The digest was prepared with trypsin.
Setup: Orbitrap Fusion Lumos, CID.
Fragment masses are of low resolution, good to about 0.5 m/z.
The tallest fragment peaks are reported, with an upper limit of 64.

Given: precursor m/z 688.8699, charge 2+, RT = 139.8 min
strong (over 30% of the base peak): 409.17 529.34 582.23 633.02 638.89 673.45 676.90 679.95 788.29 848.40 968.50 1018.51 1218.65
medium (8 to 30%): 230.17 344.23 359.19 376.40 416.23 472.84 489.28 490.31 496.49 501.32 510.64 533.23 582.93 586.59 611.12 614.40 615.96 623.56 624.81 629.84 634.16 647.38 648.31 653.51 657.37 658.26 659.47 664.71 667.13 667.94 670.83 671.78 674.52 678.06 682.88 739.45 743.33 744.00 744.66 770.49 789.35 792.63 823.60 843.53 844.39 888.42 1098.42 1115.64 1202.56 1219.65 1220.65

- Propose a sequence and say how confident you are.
  (+229.16)-EGLPINDFSR (prob. 0.99)

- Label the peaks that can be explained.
  409.17 (y3) | 376.40 (y6^2) | 848.40 (y7) | 1018.51 (y9) | 359.19 (b1) | 416.23 (b2) | 529.34 (b3) | 739.45 (b5) | 968.50 (b7) | 1115.64 (b8) | 1202.56 (b9) | 501.32 (a3) | 679.95 (precursor-H2O^2)

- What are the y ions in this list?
  y3, y6, y7 and y9.

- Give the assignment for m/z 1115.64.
  m/z 1115.64 is b8: the first 8 residues (EGLPINDF), charge 1+.